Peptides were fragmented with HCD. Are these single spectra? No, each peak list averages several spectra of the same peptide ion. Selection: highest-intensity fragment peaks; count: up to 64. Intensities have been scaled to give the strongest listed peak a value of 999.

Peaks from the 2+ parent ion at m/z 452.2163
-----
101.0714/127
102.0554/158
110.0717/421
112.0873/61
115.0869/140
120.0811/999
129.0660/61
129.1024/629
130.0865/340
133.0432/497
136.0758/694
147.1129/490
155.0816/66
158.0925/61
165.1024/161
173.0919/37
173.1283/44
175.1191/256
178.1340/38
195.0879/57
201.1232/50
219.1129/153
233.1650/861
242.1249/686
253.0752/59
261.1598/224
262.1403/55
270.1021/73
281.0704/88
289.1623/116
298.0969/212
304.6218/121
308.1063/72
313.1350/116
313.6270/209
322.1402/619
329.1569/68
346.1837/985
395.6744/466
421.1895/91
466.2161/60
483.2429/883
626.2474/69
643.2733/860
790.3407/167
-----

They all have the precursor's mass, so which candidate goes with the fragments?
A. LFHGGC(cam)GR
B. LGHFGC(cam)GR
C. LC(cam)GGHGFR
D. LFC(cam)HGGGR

Answer: D, LFC(cam)HGGGR. The matched b and y ions number 6 for A, 3 for B, 3 for C and 11 for D.

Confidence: secure
Ion assignments:
120.08,imm(F)
346.18,y4
483.24,y5
233.17,a2
643.27,y6
242.12,y5 2+
322.14,y6 2+
133.04,imm(C(cam))
395.67,y7 2+
110.07,imm(H)
175.12,y1
261.16,b2
298.10,C(cam)H internal
313.63,y6-NH3 2+
790.34,y7
289.16,y3
421.19,b3
270.10,C(cam)H-CO internal
308.11,FC(cam) internal
626.25,y6-NH3
329.16,y4-NH3
158.09,y1-NH3
112.09,imm(R-NH3)
466.22,y5-NH3
195.09,HG internal